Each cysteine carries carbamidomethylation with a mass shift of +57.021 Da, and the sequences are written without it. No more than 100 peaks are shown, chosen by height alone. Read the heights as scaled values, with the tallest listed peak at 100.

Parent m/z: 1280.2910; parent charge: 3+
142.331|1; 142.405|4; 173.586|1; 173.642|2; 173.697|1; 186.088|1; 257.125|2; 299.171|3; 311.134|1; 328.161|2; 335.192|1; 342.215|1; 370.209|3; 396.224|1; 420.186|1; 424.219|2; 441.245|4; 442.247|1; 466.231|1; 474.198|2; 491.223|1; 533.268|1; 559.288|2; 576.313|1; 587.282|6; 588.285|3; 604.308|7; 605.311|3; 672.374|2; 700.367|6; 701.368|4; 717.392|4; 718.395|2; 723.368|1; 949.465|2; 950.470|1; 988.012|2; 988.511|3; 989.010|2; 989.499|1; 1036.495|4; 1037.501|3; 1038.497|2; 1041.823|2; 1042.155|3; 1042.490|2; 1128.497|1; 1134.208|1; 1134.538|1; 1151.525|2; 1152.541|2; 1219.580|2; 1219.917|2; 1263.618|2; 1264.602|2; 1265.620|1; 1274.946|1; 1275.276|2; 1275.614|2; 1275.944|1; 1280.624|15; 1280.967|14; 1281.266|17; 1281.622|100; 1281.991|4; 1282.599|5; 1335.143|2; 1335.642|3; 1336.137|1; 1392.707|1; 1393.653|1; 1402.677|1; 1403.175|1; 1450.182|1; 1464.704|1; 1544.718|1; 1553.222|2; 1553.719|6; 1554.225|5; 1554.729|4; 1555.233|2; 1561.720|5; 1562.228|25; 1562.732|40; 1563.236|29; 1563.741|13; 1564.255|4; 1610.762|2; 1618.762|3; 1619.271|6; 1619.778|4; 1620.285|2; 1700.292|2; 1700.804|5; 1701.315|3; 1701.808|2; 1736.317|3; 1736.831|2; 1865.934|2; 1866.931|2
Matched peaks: 335.192 y3 | 466.231 y4 | 723.368 y7 | 949.465 y9 | 1036.495 y10 | 1151.525 y11 | 1264.602 y12 | 1610.762 y15 | 299.171 b3 | 370.209 b4 | 441.245 b5 | 604.308 b6 | 717.392 b7 | 1553.222 y28-NH3(2+) | 424.219 b5-NH3 | 587.282 b6-NH3 | 700.367 b7-NH3 | 342.215 a4 | 576.313 a6 | 257.125 internal ANA | 328.161 internal ANAA | 420.186 internal NAAY | 442.247 b5 M+1 | 588.285 b6-NH3 M+1 | 605.311 b6 M+1 | 701.368 b7-NH3 M+1 | 718.395 b7 M+1 | 950.470 y9 M+1 | 1037.501 y10 M+1 | 1038.497 y10 M+2 | 1553.719 y28-NH3(2+) M+1 | 1554.225 y28-NH3(2+) M+2 | 1554.729 y28-NH3(2+) M+3
Best match: LANAAYIPQNDNTNKTDQQKFAQIDSPESGIMTSK (almost certain, 99%)
Molecular formula: C163H260N46O59S | Mass error: +0.8 ppm | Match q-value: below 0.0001 | Precursor neutral mass: 3837.851 Da | Order not shown by the fragments: L1-N3, P8-K20, F21-Q23, P27-E28, S29-I31, T33-K35

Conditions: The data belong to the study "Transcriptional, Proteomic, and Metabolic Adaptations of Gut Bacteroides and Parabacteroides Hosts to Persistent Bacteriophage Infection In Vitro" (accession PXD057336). Enzymatic digestion was performed using trypsin. For these measurements the instrument was Orbitrap Exploris 480 and fragmentation was done by HCD.